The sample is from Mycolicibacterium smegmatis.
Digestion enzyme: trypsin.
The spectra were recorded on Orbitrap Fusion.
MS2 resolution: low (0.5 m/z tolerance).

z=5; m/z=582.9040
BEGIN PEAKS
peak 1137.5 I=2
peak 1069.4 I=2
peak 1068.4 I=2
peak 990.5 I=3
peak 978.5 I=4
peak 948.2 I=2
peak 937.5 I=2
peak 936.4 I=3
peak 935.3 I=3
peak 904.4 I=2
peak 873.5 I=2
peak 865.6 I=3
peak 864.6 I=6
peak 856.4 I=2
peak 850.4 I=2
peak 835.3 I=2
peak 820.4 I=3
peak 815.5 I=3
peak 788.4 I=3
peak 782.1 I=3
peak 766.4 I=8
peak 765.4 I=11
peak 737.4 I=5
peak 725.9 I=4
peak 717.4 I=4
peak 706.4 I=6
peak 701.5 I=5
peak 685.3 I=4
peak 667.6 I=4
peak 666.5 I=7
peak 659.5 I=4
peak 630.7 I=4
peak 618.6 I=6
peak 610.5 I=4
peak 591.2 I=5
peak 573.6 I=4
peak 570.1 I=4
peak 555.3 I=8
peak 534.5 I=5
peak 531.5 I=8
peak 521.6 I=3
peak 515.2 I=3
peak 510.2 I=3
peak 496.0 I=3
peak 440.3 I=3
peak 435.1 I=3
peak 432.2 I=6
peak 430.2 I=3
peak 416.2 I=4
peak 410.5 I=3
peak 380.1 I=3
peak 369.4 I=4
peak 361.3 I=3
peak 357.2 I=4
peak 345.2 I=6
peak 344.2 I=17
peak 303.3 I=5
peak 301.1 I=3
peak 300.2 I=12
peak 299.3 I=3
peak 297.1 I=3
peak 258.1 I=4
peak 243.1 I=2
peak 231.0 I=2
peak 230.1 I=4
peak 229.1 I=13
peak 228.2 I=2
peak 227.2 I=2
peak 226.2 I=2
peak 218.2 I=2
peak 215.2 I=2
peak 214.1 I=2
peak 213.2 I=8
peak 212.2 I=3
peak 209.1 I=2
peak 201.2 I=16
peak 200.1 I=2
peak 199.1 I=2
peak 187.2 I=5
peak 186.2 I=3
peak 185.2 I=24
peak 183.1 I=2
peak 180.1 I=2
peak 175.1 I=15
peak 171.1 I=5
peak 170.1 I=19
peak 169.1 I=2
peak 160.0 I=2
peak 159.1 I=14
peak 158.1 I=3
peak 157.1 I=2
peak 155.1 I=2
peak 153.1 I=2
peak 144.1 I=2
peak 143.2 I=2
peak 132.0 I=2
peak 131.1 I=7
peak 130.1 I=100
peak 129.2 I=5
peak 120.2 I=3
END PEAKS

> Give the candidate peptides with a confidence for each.
TDAGFHHIVWALPGGTLFGIHQHDKR - 0.99

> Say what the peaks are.
158.1 y1-NH3; 159.1 W immonium; 175.1 y1; 303.3 y2; 555.3 y4; 782.1 y14(2+); 820.4 y6; 978.5 b9; 990.5 y8

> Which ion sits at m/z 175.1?
The ion at m/z 175.1 is y1, corresponding to the last residue (R), charge 1+.

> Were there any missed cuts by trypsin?
1 (after K25).

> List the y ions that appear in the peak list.
y1, y2, y4, y6, y8 and y14.

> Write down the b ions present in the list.
b9.